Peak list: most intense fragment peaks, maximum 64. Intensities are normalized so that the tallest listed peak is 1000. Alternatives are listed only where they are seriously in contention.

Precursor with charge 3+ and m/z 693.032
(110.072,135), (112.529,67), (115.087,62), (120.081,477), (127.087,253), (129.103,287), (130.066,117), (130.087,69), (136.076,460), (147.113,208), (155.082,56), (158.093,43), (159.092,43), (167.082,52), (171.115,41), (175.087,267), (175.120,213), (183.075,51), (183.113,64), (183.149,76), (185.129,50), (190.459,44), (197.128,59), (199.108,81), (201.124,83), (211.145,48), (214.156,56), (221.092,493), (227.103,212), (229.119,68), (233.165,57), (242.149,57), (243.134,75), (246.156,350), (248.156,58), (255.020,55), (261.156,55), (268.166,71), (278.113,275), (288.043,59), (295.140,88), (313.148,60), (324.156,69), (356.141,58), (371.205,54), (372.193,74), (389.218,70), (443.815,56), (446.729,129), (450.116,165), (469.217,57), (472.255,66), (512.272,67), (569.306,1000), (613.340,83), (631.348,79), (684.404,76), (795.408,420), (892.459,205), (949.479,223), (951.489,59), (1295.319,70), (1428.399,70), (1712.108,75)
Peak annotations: 175.120 -> y1 +R, 246.156 -> y2 +A, 472.255 -> y4 +PE, 569.306 -> y5 +P, 795.408 -> y7 +PE, 892.459 -> y8 +P, 446.729 -> y8^2, 949.479 -> y9 +G, 242.149 -> b2 +QL, 389.218 -> b3 +F, 631.348 -> b5 +LE, 158.093 -> y1-17, 371.205 -> b3-18, 372.193 -> b3-17, 613.340 -> b5-18, 214.156 -> a2, 127.087 -> internal-GP-28, 155.082 -> internal-GP, 171.115 -> internal-LG, 185.129 -> internal-AL, 199.108 -> internal-EP-28, 227.103 -> internal-EP, 243.134 -> internal-LE, 268.166 -> internal-LGP, 324.156 -> internal-PPE, 120.081 -> immonium F
Peptide: QLFLEPSQALGPPEPPEAR selected as M+1 [0.90]
Mods: none | Formula: C94H146N24O29 | Source protein: Pentatricopeptide repeat-containing protein 1, mitochondrial (PTCD1, O75127) | Residues: 387-405 | Organism: Homo sapiens | Residues the ladder does not order: Q1-L2, L4-E5, P6-L10, P13-E14, P16-E17

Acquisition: The sample was taken from Homo sapiens. Protease for the digest: trypsin. For these spectra the fragmentation method was HCD.